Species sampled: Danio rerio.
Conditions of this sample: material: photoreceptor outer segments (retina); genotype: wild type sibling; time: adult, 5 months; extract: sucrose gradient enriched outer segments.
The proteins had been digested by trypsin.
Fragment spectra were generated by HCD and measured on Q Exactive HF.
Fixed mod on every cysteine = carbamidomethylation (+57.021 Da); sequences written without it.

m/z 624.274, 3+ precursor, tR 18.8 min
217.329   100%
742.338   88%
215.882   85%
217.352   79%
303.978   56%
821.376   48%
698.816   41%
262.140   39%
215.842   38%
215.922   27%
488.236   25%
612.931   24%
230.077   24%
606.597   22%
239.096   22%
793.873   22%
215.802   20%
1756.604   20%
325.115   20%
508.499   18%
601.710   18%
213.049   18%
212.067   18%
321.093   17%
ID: DNGTSGEENRPPEPEDK
Estimated confidence: 90%
Also possible: none in contention
Modified residues: none | Theoretical neutral mass: 1869.7977 Da | Explained intensity: 34% | Bonds covered: 5 of 16 | From protein: Sodium/potassium/calcium exchanger 1 (slc24a1, A0A8M3AJK7) | Position in protein: 347-363 | Species: Danio rerio | Neutral mass: 1869.800 Da
Assignments: b(2)-H2O (212.067) | b(2)-NH3 (213.049) | b(2) (230.077) | y(2) (262.140) | y(4) (488.236) | y(12)++ (698.816) | y(13)++ (742.338) | y(15)++ (821.376)